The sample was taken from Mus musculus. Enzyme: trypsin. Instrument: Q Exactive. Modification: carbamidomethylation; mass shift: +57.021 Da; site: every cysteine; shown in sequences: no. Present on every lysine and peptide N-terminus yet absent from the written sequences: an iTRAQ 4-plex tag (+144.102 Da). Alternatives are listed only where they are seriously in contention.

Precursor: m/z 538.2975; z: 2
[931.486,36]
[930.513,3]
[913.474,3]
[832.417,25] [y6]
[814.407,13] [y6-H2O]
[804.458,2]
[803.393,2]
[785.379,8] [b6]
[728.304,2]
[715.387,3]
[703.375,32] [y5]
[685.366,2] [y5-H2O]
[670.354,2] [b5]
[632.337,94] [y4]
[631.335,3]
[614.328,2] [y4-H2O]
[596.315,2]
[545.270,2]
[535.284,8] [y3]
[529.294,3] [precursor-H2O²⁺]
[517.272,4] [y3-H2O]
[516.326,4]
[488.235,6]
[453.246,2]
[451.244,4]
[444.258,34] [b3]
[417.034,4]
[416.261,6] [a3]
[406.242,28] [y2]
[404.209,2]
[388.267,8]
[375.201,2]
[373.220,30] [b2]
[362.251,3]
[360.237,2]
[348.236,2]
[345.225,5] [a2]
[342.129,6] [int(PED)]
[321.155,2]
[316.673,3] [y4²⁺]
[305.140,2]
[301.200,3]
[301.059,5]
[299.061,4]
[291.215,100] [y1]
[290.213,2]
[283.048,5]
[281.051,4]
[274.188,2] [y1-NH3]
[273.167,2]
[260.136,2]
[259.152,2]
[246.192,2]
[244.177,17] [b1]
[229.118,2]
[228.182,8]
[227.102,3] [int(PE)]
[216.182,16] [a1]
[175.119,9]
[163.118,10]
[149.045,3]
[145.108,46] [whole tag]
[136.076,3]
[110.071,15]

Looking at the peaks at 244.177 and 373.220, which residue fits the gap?
They sit 129.043 apart, and that matches glutamate (E) (residue mass 129.043).

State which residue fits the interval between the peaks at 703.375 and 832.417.
gap=129.042; residue=glutamate (E); residue mass=129.043

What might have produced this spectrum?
{"VEAPEDK": "99%"}

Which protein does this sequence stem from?
Heat shock 70 kDa protein 4L (Hspa4l, P48722), residues 793 to 799.

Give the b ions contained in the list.
b1, b2, b3, b5 and b6.

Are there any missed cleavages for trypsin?
None.

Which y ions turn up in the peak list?
y1, y2, y3, y4, y5 and y6.